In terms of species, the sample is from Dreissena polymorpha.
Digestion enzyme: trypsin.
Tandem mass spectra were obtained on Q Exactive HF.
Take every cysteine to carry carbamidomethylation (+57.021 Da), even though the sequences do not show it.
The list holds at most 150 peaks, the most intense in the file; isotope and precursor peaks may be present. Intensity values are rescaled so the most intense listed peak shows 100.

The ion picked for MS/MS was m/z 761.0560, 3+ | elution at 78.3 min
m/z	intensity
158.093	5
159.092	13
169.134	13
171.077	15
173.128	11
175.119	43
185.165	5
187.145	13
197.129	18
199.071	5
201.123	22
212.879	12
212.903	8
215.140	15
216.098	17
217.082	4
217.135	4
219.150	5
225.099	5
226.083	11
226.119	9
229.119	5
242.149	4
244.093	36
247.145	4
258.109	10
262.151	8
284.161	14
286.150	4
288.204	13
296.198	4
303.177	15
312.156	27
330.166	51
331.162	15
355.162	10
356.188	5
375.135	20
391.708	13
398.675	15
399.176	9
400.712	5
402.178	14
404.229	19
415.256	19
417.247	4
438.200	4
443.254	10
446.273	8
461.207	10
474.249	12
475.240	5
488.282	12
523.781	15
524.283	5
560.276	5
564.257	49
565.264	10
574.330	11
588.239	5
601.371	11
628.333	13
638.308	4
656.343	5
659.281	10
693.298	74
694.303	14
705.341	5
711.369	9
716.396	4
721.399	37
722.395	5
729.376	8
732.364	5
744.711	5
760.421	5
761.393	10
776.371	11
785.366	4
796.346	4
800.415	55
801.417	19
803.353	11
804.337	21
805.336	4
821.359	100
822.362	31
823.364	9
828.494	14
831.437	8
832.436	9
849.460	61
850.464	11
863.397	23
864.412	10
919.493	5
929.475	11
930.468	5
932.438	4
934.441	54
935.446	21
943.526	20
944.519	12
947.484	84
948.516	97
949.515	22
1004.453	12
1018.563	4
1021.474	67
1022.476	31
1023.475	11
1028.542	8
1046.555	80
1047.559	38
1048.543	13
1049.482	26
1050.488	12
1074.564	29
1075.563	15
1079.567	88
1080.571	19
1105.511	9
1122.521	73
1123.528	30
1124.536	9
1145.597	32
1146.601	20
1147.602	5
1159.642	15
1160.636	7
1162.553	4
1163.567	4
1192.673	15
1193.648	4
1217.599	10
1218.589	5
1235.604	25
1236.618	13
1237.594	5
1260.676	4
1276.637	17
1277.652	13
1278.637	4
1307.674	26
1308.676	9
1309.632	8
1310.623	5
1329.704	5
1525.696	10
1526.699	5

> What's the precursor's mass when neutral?
The m/z less the proton mass (1.00728), all multiplied by 3, is 2280.146 Da.

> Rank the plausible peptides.
KSDPSLTAFVLTSLQECTQR (prob. 0.99)

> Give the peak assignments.
175.12 (y1) | 303.18 (y2) | 404.23 (y3) | 564.26 (y4) | 693.30 (y5) | 821.36 (y6) | 934.44 (y7) | 1021.47 (y8) | 1122.52 (y9) | 1235.60 (y10) | 331.16 (b3) | 628.33 (b6) | 729.38 (b7) | 800.42 (b8) | 400.71 (b8²⁺) | 947.48 (b9) | 474.25 (b9²⁺) | 1046.56 (b10) | 523.78 (b10²⁺) | 1159.64 (b11) | 1260.68 (b12) | 158.09 (y1-NH3) | 286.15 (y2-NH3) | 803.35 (y6-H2O) | 804.34 (y6-NH3) | 402.18 (y6-H2O²⁺) | 1004.45 (y8-NH3) | 1217.60 (y10-H2O) | 732.36 (y12-H2O²⁺) | 711.37 (b7-H2O) | 356.19 (b7-H2O²⁺) | 391.71 (b8-H2O²⁺) | 929.48 (b9-H2O) | 1028.54 (b10-H2O) | 1329.70 (b13-H2O) | 919.49 (a9) | 1018.56 (a10) | 173.13 (int SL-CO) | 187.15 (int LT-CO) | 197.13 (int LT-H2O) | 201.12 (int SL) | 215.14 (int LT) | 219.15 (int FV-CO) | 242.15 (int LQ) | 247.15 (int FV) | 258.11 (int QE) | 415.26 (int LTSL) | 524.28 (b10²⁺+i) | 565.26 (y4+i) | 694.30 (y5+i) | 801.42 (b8+i) | 805.34 (y6-NH3+i) | 822.36 (y6+i) | 823.36 (y6+2i) | 935.45 (y7+i) | 1022.48 (y8+i) | 1023.48 (y8+2i) | 1047.56 (b10+i) | 1123.53 (y9+i) | 1124.54 (y9+2i) | 1160.64 (b11+i) | 1236.62 (y10+i)

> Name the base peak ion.
The peak at m/z 821.359 is y6: the last 6 residues (QECTQR), charge 1+.

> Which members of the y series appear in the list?
y1, y2, y3, y4, y5, y6, y7, y8, y9 and y10.